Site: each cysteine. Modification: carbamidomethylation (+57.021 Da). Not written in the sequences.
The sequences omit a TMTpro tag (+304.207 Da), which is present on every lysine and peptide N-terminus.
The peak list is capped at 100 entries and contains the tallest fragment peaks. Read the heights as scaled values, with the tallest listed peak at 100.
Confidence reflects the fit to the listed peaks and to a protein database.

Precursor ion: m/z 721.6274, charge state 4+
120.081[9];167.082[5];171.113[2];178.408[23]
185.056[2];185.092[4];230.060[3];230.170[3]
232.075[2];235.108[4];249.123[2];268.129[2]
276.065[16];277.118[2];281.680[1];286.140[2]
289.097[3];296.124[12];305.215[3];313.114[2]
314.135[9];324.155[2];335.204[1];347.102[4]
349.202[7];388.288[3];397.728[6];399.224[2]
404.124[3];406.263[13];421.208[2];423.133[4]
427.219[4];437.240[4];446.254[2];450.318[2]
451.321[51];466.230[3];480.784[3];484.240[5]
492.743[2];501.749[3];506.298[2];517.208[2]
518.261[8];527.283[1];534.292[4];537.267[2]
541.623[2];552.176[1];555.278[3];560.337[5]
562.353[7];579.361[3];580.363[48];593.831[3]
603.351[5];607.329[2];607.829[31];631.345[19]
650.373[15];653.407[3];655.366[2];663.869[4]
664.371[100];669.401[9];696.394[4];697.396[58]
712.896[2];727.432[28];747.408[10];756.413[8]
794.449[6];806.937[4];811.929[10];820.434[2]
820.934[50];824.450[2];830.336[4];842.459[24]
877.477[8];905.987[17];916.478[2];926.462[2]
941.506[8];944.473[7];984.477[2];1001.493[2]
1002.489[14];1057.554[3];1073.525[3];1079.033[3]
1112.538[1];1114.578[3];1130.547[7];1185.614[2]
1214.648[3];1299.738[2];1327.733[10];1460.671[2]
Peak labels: [(451.32, "y1 +K"), (580.36, "y2 +E"), (727.43, "y3 +F"), (842.46, "y4 +D"), (1002.49, "y5 +C"), (501.75, "y5 2+"), (1073.53, "y6 +A"), (537.27, "y6 2+"), (1130.55, "y7 +G"), (406.26, "b1 +T"), (560.34, "b3 +PG"), (697.40, "b4 +H"), (349.20, "b4 2+"), (794.45, "b5 +P"), (397.73, "b5 2+"), (446.25, "b6 2+ +P"), (1214.65, "b9 +PPE"), (607.83, "b9 2+"), (1327.73, "b10 +I"), (664.37, "b10 2+"), (712.90, "b11 2+ +P"), (756.41, "b12 2+ +S"), (820.93, "b13 2+ +E"), (877.48, "b14 2+ +L"), (905.99, "b15 2+ +G"), (941.51, "b16 2+ +A"), (1079.03, "b18 2+ +CD"), (562.35, "y2-H2O"), (281.68, "y2-H2O 2+"), (824.45, "y4-H2O"), (984.48, "y5-H2O"), (492.74, "y5-H2O 2+"), (1112.54, "y7-H2O"), (655.37, "b10-H2O 2+"), (747.41, "b12-H2O 2+"), (811.93, "b13-H2O 2+"), (669.40, "a4"), (1299.74, "a10"), (167.08, "PS-H2O internal"), (171.11, "LG internal"), (185.09, "PS internal"), (232.08, "AC internal"), (249.12, "FE-CO internal"), (276.07, "CD internal"), (277.12, "FE internal"), (289.10, "GAC internal"), (296.12, "PSE-H2O internal"), (314.14, "PSE internal"), (324.16, "PPE internal"), (347.10, "ACD internal"), (404.12, "GACD internal"), (421.21, "PPPE internal"), (423.13, "CDF internal"), (427.22, "EIPS internal"), (437.24, "PPEI internal"), (484.24, "PSELG internal"), (518.26, "PPPPE internal"), (534.29, "PPPEI internal"), (552.18, "CDFE internal"), (555.28, "PSELGA internal"), (631.35, "PPPPEI internal"), (120.08, "imm. F"), (305.22, "tag ion")]
Interpretation: TPGHPPPPEIPSELGACDFEK 99%
Precursor error: +1.2 ppm | Bond coverage: 17 of 20 | From protein: Golgi-specific brefeldin A-resistance guanine nucleotide exchange factor 1 (GBF1, Q92538) | Taxon: Homo sapiens | Observed mass: 2882.480 Da | Residues whose order the peaks leave open: P2-G3, P7-E9

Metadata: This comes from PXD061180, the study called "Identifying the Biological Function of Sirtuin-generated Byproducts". The biological material was derived from Homo sapiens. Cleavage enzyme: trypsin. Fragmentation by HCD; spectra measured on Orbitrap Fusion Lumos.